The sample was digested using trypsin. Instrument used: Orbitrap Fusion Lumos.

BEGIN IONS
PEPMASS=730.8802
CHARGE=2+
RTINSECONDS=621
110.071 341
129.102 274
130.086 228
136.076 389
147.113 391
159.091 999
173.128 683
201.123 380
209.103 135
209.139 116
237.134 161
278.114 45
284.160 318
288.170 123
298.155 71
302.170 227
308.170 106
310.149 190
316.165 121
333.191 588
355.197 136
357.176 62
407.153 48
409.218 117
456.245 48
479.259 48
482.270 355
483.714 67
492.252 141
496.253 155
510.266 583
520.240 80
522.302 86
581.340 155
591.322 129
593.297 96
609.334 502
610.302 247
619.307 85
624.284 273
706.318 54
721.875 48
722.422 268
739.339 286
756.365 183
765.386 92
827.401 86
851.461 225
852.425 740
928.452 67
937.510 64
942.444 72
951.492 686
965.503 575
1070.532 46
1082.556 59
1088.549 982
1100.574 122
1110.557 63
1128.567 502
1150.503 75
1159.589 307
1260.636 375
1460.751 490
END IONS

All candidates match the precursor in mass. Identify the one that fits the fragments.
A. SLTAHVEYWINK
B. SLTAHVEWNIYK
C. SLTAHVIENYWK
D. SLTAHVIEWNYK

Option C: SLTAHVIENYWK. Count of matched b and y ions: 10 for A, 10 for B, 18 for C and 14 for D.

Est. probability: 0.99
Annotation:
- Imm-H, 110.071
- y1-H2O, 129.102
- y1-NH3, 130.086
- Imm-Y, 136.076
- y1, 147.113
- Imm-W, 159.091
- a2, 173.128
- b2, 201.123
- internal AH, 209.103
- internal HV-CO, 209.139
- internal HV, 237.134
- internal NY, 278.114
- b3-H2O, 284.160
- b3, 302.170
- internal AHV, 308.170
- internal TAH, 310.149
- y2-NH3, 316.165
- y2, 333.191
- b4-H2O, 355.197
- internal IEN, 357.176
- internal ENY, 407.153
- internal TAHV, 409.218
- internal VIEN, 456.245
- internal HVIE, 479.259
- a5, 482.270
- b5-H2O, 492.252
- y3, 496.253
- b5, 510.266
- internal IENY, 520.240
- a6, 581.340
- b6-H2O, 591.322
- b6, 609.334
- y4, 610.302
- prec-H2O++, 721.875
- b7, 722.422
- y5, 739.339
- b8, 851.461
- y6, 852.425
- a9, 937.510
- y7, 951.492
- b9, 965.503
- y8-H2O, 1070.532
- y8, 1088.549
- a10, 1100.574
- b10-H2O, 1110.557
- b10, 1128.567
- y9, 1159.589
- y10, 1260.636
- prec, 1460.751